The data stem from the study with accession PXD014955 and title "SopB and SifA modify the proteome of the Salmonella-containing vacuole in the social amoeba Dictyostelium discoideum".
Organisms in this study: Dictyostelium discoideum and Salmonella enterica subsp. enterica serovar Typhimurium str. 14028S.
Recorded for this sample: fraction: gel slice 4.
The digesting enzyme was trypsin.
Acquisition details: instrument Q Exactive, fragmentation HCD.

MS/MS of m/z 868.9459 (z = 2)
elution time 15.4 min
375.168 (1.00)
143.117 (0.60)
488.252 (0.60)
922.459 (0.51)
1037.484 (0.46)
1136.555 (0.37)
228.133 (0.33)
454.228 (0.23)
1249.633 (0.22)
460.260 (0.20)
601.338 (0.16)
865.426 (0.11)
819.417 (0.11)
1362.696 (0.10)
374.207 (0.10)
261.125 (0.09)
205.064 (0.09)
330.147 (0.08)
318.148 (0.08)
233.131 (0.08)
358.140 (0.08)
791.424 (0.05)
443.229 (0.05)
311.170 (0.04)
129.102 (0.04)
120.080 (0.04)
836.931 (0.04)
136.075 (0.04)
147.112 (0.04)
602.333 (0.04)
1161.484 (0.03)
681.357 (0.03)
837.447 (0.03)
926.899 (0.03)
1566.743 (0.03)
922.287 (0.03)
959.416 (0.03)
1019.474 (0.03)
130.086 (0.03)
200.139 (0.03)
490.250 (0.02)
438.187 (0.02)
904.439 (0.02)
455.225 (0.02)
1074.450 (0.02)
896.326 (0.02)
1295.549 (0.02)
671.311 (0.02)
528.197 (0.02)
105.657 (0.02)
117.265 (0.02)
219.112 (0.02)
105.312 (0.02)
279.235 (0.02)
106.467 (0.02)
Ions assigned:
y1 +K: 147.112
y4 +SGY: 454.228
y6 +NI: 681.357
y9 +GPS: 922.459
y10 +D: 1037.484
y11 +V: 1136.555
y12 +L: 1249.633
b2 +[Carbamidomethyl]-IG: 228.133
b3 +M[Oxidation]: 375.168
b4 +I: 488.252
b5 +L: 601.338
y1-H2O: 129.102
y1-NH3: 130.086
y10-H2O: 1019.474
b3-CH4SO: 311.170
a1: 143.117
a2: 200.139
a4: 460.260
int. GM[Oxidation]: 205.064
int. M[Oxidation]I-CO: 233.131
int. M[Oxidation]I: 261.125
int. GM[Oxidation]I: 318.148
int. M[Oxidation]IL: 374.207
imm(Y): 136.075
Ranked matches: {"[Carbamidomethyl]-IGM[Oxidation]ILVDGPSNISGYK": 0.70}
Precursor neutral mass: 1735.877 Da